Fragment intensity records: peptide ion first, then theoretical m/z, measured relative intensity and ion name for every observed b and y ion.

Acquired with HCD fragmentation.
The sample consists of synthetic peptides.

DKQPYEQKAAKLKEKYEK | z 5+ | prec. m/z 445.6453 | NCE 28
(147.113; 34) "y1"
(244.129; 54) "b2"
(313.183; 14) "y7^3+"
(372.188; 66) "b3"
(403.240; 11) "y10^3+"
(412.729; 9) "y6^2+"
(469.241; 63) "b4"
(488.624; 29) "y12^3+"
(531.638; 100) "y13^3+"
(533.319; 9) "y8^2+"
(568.837; 20) "y9^2+"
(585.993; 74) "y14^3+"
(604.356; 37) "y10^2+"
(618.344; 40) "y15^3+"
(632.304; 11) "b5"
(668.403; 31) "y11^2+"
(696.356; 17) "y5"
(732.433; 9) "y12^2+"
(824.451; 9) "y6"

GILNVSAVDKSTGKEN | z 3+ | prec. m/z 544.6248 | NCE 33
(133.061; 17) "y1"
(171.113; 64) "b2"
(262.103; 9) "y2"
(284.197; 17) "b3"
(382.201; 5) "y7^2+"
(390.198; 8) "y3"
(398.240; 5) "b4"
(439.714; 6) "y8^2+"
(447.220; 14) "y4"
(489.249; 16) "y9^2+"
(497.308; 3) "b5"
(524.767; 26) "y10^2+"
(548.267; 14) "y5"
(568.283; 100) "y11^2+"
(584.340; 4) "b6"
(617.817; 74) "y12^2+"
(635.299; 29) "y6"
(674.839; 84) "y13^2+"
(731.381; 76) "y14^2+"
(763.394; 19) "y7"
(878.421; 30) "y8"
(977.490; 19) "y9"
(1048.527; 17) "y10"
(1135.559; 39) "y11"
(1234.627; 5) "y12"

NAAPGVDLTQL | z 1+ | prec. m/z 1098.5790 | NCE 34
(132.102; 1) "y1"
(186.087; 51) "b2"
(257.124; 48) "b3"
(260.160; 20) "y2"
(354.177; 2) "b4"
(361.208; 16) "y3"
(474.292; 2) "y4"
(510.267; 13) "b6"
(589.319; 4) "y5"
(625.294; 4) "b7"
(738.378; 5) "b8"
(839.426; 3) "b9"
(842.462; 100) "y8"
(913.499; 9) "y9"

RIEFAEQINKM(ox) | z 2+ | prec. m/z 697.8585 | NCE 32
(166.053; 19) "y1"
(270.192; 4) "b2"
(294.148; 43) "y2"
(309.174; 3) "b5^2+"
(373.695; 8) "b6^2+"
(399.235; 15) "b3"
(408.191; 24) "y3"
(437.725; 5) "b7^2+"
(494.267; 2) "b8^2+"
(521.275; 6) "y4"
(546.303; 15) "b4"
(551.288; 1) "b9^2+"
(615.336; 2) "b10^2+"
(617.341; 31) "b5"
(649.334; 7) "y5"
(746.383; 61) "b6"
(874.442; 100) "b7"
(987.526; 64) "b8"
(1101.569; 66) "b9"
(1229.664; 10) "b10"

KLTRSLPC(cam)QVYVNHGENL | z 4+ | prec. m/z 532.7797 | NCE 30
(132.102; 26) "y1"
(242.186; 2) "b2"
(246.145; 5) "y2"
(319.516; 2) "b8^3+"
(350.229; 12) "b6^2+"
(362.203; 3) "b9^3+"
(395.225; 1) "b10^3+"
(398.756; 11) "b7^2+"
(478.771; 40) "b8^2+"
(542.800; 100) "b9^2+"
(566.303; 5) "b14^3+"
(569.268; 3) "y5"
(585.310; 10) "b15^3+"
(592.334; 62) "b10^2+"
(628.325; 33) "b16^3+"
(666.339; 47) "b17^3+"
(667.339; 50) "y17^3+"
(673.866; 13) "b11^2+"
(683.311; 5) "y6"
(699.451; 18) "b6"
(723.400; 4) "b12^2+"
(780.422; 6) "b13^2+"
(782.379; 9) "y7"
(848.951; 1) "b14^2+"
(941.983; 4) "b16^2+"
(945.442; 14) "y8"
(956.535; 3) "b8"
(1044.511; 2) "y9"
(1084.593; 4) "b9"
(1183.662; 2) "b10"

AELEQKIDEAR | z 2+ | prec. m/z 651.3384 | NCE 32
(175.119; 21) "y1"
(201.087; 99) "b2"
(246.156; 68) "y2"
(314.171; 39) "b3"
(366.206; 3) "y6^2+"
(375.199; 47) "y3"
(430.235; 11) "y7^2+"
(443.214; 19) "b4"
(464.243; 2) "b8^2+"
(490.226; 56) "y4"
(494.757; 13) "y8^2+"
(551.299; 88) "y9^2+"
(571.272; 8) "b5"
(603.310; 100) "y5"
(615.820; 17) "y10^2+"
(699.367; 3) "b6"
(731.405; 87) "y6"
(812.451; 10) "b7"
(859.463; 77) "y7"
(927.478; 12) "b8"
(988.506; 65) "y8"
(1056.521; 8) "b9"
(1101.590; 39) "y9"
(1127.558; 2) "b10"